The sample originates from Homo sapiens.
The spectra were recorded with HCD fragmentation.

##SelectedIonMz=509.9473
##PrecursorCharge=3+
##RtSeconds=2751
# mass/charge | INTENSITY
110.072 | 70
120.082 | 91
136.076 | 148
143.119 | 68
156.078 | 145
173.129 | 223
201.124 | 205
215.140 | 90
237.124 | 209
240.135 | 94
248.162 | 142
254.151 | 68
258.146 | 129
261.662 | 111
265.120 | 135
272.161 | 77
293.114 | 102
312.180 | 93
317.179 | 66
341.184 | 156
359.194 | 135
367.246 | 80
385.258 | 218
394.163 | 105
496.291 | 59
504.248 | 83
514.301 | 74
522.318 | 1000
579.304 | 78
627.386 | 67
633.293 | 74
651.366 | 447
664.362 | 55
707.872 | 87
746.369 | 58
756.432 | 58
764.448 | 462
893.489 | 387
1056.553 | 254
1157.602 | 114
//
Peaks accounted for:
ion	m/z
y1 +H	156.078
y2 +R	312.180
y4 +PI	522.318
y4 2+	261.662
y5 +E	651.366
y6 +I	764.448
y7 +E	893.489
y8 +Y	1056.553
y9 +T	1157.602
y9 2+	579.304
y11 2+ +GL	664.362
y12 2+ +S	707.872
b2 +IS	201.124
b3 +G	258.146
y5-H2O 2+	317.179
b3-H2O	240.135
b7-H2O	746.369
a2	173.129
int(LT)	215.140
int(TY-CO)	237.124
int(GLT-H2O)	254.151
int(TY)	265.120
int(GLT)	272.161
int(YE)	293.114
int(SGLT)	359.194
int(PIR)	367.246
int(TYE)	394.163
int(EPIR)	496.291
imm(H)	110.072
imm(Y)	136.076
Sequence: ISGLTYEIEPIRH [almost certain]
Error: +7.0 ppm; Intensity explained: 84%; Species: Homo sapiens; Order taken from the database: P10-I11